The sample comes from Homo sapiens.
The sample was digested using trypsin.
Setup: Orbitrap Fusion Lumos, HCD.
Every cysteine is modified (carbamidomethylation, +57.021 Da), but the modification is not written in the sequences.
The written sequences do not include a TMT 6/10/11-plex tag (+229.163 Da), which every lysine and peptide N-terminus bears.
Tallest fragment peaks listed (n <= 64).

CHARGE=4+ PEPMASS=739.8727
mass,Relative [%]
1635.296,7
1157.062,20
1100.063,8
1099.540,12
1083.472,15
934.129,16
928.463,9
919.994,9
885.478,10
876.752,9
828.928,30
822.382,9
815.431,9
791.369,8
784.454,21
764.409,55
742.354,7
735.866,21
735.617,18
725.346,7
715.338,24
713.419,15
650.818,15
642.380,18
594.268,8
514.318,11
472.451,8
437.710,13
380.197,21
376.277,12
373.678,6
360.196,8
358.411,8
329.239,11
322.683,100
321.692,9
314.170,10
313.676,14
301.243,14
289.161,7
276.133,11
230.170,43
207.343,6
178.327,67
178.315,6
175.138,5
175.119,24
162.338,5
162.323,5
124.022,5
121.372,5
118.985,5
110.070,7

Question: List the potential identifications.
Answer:
  VGAGAGAAPFREVDEISPEDDQRANR: 99%

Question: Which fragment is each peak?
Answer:
- y1+, 175.119
- intact tag, 230.170
- y2+, 289.161
- a1+, 301.243
- y5-NH3++, 314.170
- y5++, 322.683
- b1+, 329.239
- y3+, 360.196
- y6++, 380.197
- y7++, 437.710
- b4+, 514.318
- y10++, 594.268
- b6+, 642.380
- y11++, 650.818
- b7+, 713.419
- y12++, 715.338
- precursor-NH3++++, 735.617
- precursor-NH3++++ iso1, 735.866
- y6-NH3+, 742.354
- b14++, 764.409
- b8+, 784.454
- y21+++, 791.369
- y14++, 822.382
- b15++, 828.928
- y25+++, 876.752
- b16++, 885.478
- b17-H2O++, 919.994
- y9-NH3+, 1083.472
- b20++, 1099.540
- b21++, 1157.062

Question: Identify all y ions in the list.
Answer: y1, y2, y3, y5, y6, y7, y10, y11, y12, y14, y21 and y25.

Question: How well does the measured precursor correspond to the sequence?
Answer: The calculated m/z is 739.8732, so the error is -0.7 ppm.

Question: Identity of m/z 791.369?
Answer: The peak at m/z 791.369 is assigned to y21+++, which represents the last 21 residues (GAAPFREVDEISPEDDQRANR), charge 3+.